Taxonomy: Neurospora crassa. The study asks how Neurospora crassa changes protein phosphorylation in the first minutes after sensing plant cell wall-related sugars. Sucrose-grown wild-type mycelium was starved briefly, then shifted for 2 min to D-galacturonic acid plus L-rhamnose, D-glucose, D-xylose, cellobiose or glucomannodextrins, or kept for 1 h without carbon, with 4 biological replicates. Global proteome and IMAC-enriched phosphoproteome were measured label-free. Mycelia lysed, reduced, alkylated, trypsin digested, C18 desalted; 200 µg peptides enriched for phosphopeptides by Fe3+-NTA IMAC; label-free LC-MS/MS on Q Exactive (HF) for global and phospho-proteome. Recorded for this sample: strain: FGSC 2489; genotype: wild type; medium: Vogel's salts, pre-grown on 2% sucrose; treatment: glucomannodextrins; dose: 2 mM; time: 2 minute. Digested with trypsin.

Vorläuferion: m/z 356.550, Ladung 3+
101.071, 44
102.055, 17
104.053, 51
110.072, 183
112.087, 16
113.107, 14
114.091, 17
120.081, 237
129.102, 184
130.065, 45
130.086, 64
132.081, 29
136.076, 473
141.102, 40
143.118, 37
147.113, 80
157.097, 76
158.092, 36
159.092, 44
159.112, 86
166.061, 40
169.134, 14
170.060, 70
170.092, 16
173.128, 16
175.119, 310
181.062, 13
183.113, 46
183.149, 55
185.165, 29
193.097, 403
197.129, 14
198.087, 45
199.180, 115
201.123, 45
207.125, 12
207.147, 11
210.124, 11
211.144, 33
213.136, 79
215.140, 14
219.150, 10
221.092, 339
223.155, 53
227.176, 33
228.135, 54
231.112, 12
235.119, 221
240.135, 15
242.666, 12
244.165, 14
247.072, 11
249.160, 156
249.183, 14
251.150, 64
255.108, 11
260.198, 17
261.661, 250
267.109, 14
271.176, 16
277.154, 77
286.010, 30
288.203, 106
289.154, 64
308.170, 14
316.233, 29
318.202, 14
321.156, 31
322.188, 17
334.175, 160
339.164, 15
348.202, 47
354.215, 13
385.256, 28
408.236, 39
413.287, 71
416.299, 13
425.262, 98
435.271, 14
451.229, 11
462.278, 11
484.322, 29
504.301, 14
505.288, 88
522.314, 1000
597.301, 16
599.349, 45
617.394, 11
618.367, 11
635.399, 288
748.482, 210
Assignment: VGYLLPHIR (99%)
Mods: none | Explained intensity: 74% | Bond coverage: 7 of 8 | Taxon: Neurospora crassa
Assignments:
* 175.119 = y1
* 288.203 = y2
* 425.262 = y3
* 213.136 = y3^2
* 522.314 = y4
* 261.661 = y4^2
* 635.399 = y5
* 318.202 = y5^2
* 748.482 = y6
* 157.097 = b2
* 158.092 = y1-NH3
* 271.176 = y2-NH3
* 408.236 = y3-NH3
* 504.301 = y4-H2O
* 505.288 = y4-NH3
* 618.367 = y5-NH3
* 129.102 = a2
* 183.149 = int(LP-CO)
* 193.097 = int(GY-CO)
* 199.180 = int(LL-CO)
* 207.125 = int(PH-CO)
* 211.144 = int(LP)
* 221.092 = int(GY)
* 223.155 = int(HI-CO)
* 227.176 = int(LL)
* 235.119 = int(PH)
* 249.160 = int(YL-CO)
* 251.150 = int(HI)
* 277.154 = int(YL)
* 334.175 = int(GYL)
* 348.202 = int(LPH)
* 110.072 = imm. H
* 112.087 = imm. R-NH3
* 136.076 = imm. Y